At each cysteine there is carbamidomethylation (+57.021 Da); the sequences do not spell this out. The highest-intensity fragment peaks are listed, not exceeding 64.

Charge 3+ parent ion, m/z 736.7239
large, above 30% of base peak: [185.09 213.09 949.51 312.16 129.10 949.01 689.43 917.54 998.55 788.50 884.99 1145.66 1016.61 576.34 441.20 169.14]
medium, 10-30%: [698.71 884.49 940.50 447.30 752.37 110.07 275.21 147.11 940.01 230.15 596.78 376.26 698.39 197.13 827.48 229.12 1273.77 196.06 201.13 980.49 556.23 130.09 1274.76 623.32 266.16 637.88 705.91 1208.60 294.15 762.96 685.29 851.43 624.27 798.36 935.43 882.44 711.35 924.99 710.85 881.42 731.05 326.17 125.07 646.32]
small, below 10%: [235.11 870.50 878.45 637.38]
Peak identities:
  147.11 y1 +K
  275.21 y2 +K
  376.26 y3 +T
  447.30 y4 +A
  576.34 y5 +E
  689.43 y6 +I
  788.50 y7 +V
  917.54 y8 +E
  1016.61 y9 +V
  1145.66 y10 +E
  637.38 y11^2 +K
  705.91 y12^2 +H
  884.49 y15^2 +DEL
  949.01 y16^2 +E
  998.55 y17^2 +V
  698.39 y18^3 +P
  213.09 b2 +DP
  312.16 b3 +V
  441.20 b4 +E
  556.23 b5 +D
  798.36 b7 +EL
  935.43 b8 +H
  596.78 b10^2 +KE
  646.32 b11^2 +V
  710.85 b12^2 +E
  129.10 y1-H2O
  130.09 y1-NH3
  940.01 y16-H2O^2
  940.50 y16-NH3^2
  294.15 b3-H2O
  185.09 a2
  731.05 prec-NH3^3
  169.14 internal-PV-CO
  197.13 internal-PV
  201.13 internal-VE-CO
  229.12 internal-VE
  230.15 internal-TK
  266.16 internal-HK
  326.17 internal-PVE
  110.07 immonium H
  637.88 y11^2+i
  698.71 y18^3+i
  711.35 b12^2+i
  884.99 y15^2+i
  949.51 y16^2+i
Best match: DPVEDELHKEVEVIEATKK
Est. probability: 99%
Calculated mass: 2207.1321 Da
Precursor mass error: +8.0 ppm
Species: Homo sapiens
Order not fixed by the main ion series: E6-L7

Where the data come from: Sample from Homo sapiens. Peptides were generated by digestion with trypsin. Dissociation method: HCD.